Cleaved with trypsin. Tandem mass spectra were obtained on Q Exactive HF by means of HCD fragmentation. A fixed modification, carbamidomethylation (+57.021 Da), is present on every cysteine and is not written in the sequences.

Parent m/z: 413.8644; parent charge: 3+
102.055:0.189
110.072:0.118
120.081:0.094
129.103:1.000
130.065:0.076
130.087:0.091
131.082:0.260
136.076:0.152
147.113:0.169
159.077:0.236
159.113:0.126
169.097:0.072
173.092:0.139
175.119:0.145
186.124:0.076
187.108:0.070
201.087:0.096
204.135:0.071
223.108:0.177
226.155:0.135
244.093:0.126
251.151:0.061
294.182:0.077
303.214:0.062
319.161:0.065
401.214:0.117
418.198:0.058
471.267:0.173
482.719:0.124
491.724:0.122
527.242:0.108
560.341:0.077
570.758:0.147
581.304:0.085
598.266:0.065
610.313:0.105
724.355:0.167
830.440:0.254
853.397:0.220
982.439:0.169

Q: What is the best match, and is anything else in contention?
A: VSAEENCFRK 99%

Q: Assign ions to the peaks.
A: 129.10 y1-H2O | 853.40 y6 | 102.06 imm E | 147.11 y1 | 982.44 y7 | 724.36 y5 | 570.76 y9 2+ | 159.11 a2 | 482.72 y7-H2O 2+ | 491.72 y7 2+ | 527.24 y8 2+ | 610.31 y4 | 120.08 imm F | 130.09 y1-NH3 | 169.10 b2-H2O | 187.11 b2 | 303.21 y2 | 418.20 y6-H2O 2+

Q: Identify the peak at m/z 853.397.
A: That peak, m/z 853.397, is y6: the last 6 residues (ENCFRK), charge 1+.

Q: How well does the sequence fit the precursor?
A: Theoretical m/z = 413.8644, thus error = 0.0 ppm.

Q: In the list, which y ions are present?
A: y1, y2, y4, y5, y6, y7, y8 and y9.